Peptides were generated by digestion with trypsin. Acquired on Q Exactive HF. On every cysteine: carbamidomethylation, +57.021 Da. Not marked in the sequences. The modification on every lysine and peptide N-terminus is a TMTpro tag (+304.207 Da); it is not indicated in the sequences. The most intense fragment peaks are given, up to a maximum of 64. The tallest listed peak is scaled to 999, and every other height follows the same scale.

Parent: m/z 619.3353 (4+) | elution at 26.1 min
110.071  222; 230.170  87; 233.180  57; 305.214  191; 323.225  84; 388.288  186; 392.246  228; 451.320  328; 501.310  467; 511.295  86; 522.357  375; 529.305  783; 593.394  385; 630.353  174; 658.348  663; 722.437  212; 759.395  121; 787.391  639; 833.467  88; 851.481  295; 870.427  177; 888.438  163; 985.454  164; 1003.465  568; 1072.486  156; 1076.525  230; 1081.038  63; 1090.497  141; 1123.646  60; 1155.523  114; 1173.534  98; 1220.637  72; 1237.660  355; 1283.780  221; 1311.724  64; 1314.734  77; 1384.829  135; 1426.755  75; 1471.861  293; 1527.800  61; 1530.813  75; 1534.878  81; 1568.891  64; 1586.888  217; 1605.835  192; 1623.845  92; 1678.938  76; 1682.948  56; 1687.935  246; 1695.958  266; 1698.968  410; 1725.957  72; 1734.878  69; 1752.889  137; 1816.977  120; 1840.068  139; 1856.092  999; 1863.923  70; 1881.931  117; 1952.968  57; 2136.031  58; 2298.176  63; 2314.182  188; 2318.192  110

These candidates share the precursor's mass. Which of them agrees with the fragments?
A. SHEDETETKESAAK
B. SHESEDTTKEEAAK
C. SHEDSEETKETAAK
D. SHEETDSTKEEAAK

SHEETDSTKEEAAK, labeled D.

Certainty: confident
Peak assignments: 451.32 is y_1, 522.36 is y_2, 593.39 is y_3, 722.44 is y_4, 851.48 is y_5, 1283.78 is y_6, 1384.83 is y_7, 1471.86 is y_8, 1586.89 is y_9, 1687.94 is y_10, 1816.98 is y_11, 392.25 is b_1, 529.31 is b_2, 658.35 is b_3, 787.39 is b_4, 888.44 is b_5, 1003.47 is b_6, 1090.50 is b_7, 1623.85 is b_9, 1752.89 is b_10, 1881.93 is b_11, 1952.97 is b_12, 833.47 is y_5-H2O, 1568.89 is y_9-H2O, 511.30 is b_2-H2O, 870.43 is b_5-H2O, 985.45 is b_6-H2O, 1072.49 is b_7-H2O, 1173.53 is b_8-H2O, 1605.84 is b_9-H2O, 1734.88 is b_10-H2O, 1863.92 is b_11-H2O, 501.31 is a_2, 630.35 is a_3, 759.40 is a_4, 1237.66 is precursor++, 110.07 is imm H, 305.21 is whole tag